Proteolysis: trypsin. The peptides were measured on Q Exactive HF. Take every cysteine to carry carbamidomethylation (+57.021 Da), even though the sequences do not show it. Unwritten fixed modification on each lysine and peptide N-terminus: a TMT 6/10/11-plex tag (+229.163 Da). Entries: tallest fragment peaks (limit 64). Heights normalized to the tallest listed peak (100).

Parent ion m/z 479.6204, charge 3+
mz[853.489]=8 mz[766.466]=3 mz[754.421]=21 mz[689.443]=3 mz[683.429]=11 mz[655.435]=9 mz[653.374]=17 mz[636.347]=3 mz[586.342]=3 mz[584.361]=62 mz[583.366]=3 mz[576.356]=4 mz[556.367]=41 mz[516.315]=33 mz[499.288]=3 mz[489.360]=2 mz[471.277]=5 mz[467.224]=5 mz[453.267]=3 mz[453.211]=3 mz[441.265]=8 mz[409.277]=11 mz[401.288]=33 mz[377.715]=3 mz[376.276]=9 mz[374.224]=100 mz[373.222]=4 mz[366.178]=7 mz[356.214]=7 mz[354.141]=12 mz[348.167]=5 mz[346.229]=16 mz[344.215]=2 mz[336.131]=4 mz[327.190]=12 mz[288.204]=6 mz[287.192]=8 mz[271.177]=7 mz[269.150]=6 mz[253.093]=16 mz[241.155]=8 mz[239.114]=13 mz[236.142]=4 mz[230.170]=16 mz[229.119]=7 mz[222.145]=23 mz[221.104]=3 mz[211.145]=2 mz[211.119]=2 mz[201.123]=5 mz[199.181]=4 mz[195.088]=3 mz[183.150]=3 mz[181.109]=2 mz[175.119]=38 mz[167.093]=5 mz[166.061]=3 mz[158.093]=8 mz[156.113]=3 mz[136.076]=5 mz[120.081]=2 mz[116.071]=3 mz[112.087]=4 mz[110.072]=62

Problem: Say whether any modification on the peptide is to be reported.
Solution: None to report.

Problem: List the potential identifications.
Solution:
1. GSPLVTHDLLR	99%

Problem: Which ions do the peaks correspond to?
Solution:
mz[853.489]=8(y7) mz[766.466]=3(b6-H2O) mz[754.421]=21(y6) mz[689.443]=3(?) mz[683.429]=11(b5) mz[655.435]=9(a5) mz[653.374]=17(y5) mz[636.347]=3(y5-NH3) mz[586.342]=3(?) mz[584.361]=62(b4) mz[583.366]=3(?) mz[576.356]=4(?) mz[556.367]=41(a4) mz[516.315]=33(y4) mz[499.288]=3(y4-NH3) mz[489.360]=2(?) mz[471.277]=5(b3) mz[467.224]=5(THDL internal) mz[453.267]=3(b3-H2O) mz[453.211]=3(VTHD internal) mz[441.265]=8(?) mz[409.277]=11(?) mz[401.288]=33(y3) mz[377.715]=3(y6 2+) mz[376.276]=9(?) mz[374.224]=100(b2) mz[373.222]=4(?) mz[366.178]=7(HDL internal) mz[356.214]=7(b2-H2O) mz[354.141]=12(THD internal) mz[348.167]=5(?) mz[346.229]=16(a2) mz[344.215]=2(?) mz[336.131]=4(THD-H2O internal) mz[327.190]=12(y5 2+) mz[288.204]=6(y2) mz[287.192]=8(b1) mz[271.177]=7(y2-NH3) mz[269.150]=6(?) mz[253.093]=16(HD internal) mz[241.155]=8(?) mz[239.114]=13(TH internal) mz[236.142]=4(?) mz[230.170]=16(whole tag) mz[229.119]=7(DL internal) mz[222.145]=23(?) mz[221.104]=3(TH-H2O internal) mz[211.145]=2(PL internal) mz[211.119]=2(TH-CO internal) mz[201.123]=5(VT internal) mz[199.181]=4(?) mz[195.088]=3(?) mz[183.150]=3(PL-CO internal) mz[181.109]=2(?) mz[175.119]=38(y1) mz[167.093]=5(?) mz[166.061]=3(?) mz[158.093]=8(y1-NH3) mz[156.113]=3(?) mz[136.076]=5(?) mz[120.081]=2(?) mz[116.071]=3(?) mz[112.087]=4(R-NH3 immonium) mz[110.072]=62(H immonium)

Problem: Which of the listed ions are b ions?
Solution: b1, b2, b3, b4 and b5.

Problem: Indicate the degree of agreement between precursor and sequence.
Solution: The calculated m/z equals 479.6189; accordingly, the error equals +3.0 ppm.

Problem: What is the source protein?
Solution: E3 ubiquitin-protein ligase HECTD1 (Hectd1, Q69ZR2), residues 289 to 299.